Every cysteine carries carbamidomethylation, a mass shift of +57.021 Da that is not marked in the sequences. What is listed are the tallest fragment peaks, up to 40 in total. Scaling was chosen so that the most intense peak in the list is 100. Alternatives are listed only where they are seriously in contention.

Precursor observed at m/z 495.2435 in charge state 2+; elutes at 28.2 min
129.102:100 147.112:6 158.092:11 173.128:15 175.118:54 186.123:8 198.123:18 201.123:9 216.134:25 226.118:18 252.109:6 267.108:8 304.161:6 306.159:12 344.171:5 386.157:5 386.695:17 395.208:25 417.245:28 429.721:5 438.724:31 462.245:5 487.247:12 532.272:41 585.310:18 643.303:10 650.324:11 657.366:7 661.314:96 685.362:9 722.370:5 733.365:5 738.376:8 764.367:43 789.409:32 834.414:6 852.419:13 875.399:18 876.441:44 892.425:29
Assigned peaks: 175.118 (y1+ +R), 462.245 (y3+ +TW), 650.324 (y5+ +ST), 764.367 (y6+ +N), 892.425 (y7+ +Q), 226.118 (b2+ +PQ), 158.092 (y1-NH3+), 344.171 (y2-NH3+), 875.399 (y7-NH3+), 198.123 (a2+)
Hits:
1. PQNSTTWR (99%)
Bond coverage: 5 of 7
Order taken from the database: S4-T5, T6-W7

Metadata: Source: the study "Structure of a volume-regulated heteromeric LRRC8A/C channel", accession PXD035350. The study's record names Homo sapiens and Mus musculus. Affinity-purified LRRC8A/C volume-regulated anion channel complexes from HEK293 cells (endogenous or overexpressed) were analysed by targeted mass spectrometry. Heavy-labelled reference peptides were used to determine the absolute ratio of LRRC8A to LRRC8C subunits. The proteins underwent trypsin digestion. Data were collected on Orbitrap Exploris 480.